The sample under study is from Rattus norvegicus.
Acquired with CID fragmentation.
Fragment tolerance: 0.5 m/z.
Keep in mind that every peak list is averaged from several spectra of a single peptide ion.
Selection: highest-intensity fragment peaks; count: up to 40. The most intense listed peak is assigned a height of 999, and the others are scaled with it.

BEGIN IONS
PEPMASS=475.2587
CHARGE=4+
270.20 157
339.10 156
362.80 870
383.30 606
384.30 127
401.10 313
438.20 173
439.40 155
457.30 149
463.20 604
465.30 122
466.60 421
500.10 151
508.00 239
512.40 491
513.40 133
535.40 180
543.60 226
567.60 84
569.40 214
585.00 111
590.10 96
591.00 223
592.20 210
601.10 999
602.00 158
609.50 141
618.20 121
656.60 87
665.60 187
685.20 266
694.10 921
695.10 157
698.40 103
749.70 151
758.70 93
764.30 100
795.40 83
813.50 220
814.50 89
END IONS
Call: RLLEGEDAHLTQYKPK
Reliability: 99%
Next best: none
PTMs: none | Source protein: Keratin, type I cytoskeletal 17 (Krt17, Q6IFU8)
Assigned peaks: b2 at 270.20, y9^3 at 362.80, b3 at 383.30, b3 M+1 at 384.30, y10^3 at 401.10, y12^3 at 463.20, y8^2 at 508.00, b4 at 512.40, b4 M+1 at 513.40, y4 at 535.40, y9^2 at 543.60, b5 at 569.40, y10^2 at 601.10, b11-18^2 at 609.50, y11^2 at 665.60, y12^2 at 694.10, b6 at 698.40, y13^2 at 758.70, b7 at 813.50, b7 M+1 at 814.50